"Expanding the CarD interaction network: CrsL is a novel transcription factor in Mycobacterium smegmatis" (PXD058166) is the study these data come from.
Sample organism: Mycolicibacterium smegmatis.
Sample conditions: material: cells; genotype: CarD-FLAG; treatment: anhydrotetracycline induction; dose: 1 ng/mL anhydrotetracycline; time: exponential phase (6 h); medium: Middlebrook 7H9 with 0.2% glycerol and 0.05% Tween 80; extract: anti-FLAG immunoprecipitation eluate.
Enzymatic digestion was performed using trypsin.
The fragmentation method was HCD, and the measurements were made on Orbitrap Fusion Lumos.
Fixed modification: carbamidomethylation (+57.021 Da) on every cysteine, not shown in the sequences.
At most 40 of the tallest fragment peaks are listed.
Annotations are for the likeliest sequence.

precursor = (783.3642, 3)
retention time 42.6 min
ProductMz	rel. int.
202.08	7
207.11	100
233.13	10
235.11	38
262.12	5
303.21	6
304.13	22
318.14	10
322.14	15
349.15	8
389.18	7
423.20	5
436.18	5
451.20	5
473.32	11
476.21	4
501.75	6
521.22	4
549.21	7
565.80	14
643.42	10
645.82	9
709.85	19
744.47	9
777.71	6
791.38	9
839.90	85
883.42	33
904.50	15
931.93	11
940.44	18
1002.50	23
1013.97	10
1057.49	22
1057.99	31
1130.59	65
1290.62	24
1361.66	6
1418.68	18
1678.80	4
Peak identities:
m/z 303.21: y2 +RK
m/z 473.32: y4 +GI
m/z 643.42: y6 +GL
m/z 744.47: y7 +T
m/z 904.50: y8 +C
m/z 1130.59: y10 +PE
m/z 565.80: y10^2
m/z 1290.62: y11 +C
m/z 645.82: y11^2
m/z 1361.66: y12 +A
m/z 1418.68: y13 +G
m/z 709.85: y13^2
m/z 791.38: y14^2 +Y
m/z 1678.80: y15 +P
m/z 839.90: y15^2
m/z 883.42: y16^2 +S
m/z 940.44: y17^2 +N
m/z 1013.97: y18^2 +F
m/z 1057.49: y19^2 +S
m/z 235.11: b2 +SF
m/z 322.14: b3 +S
m/z 931.93: y17-17^2
m/z 304.13: b3-18
m/z 451.20: b4-18
m/z 207.11: a2
m/z 202.08: int. NS
m/z 262.12: int. FN
m/z 318.14: int. PYG
m/z 349.15: int. SFN
m/z 389.18: int. PYGA
m/z 436.18: int. SFNS
m/z 549.21: int. PYGAC
m/z 1057.99: y19^2 isotope
Proposed sequence: SFSFNSPYGACPECTGLGIRK
ID confidence: high, 99%
Other contenders: -
Chemical formula: C102H154N28O32S2
Theoretical neutral mass: 2347.0725 Da
Backbone bonds with an ion: 15 of 20
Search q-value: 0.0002
Observed mass: 2347.071 Da
Order taken from the database: S1-F2, P12-E13, G16-L17, G18-I19, R20-K21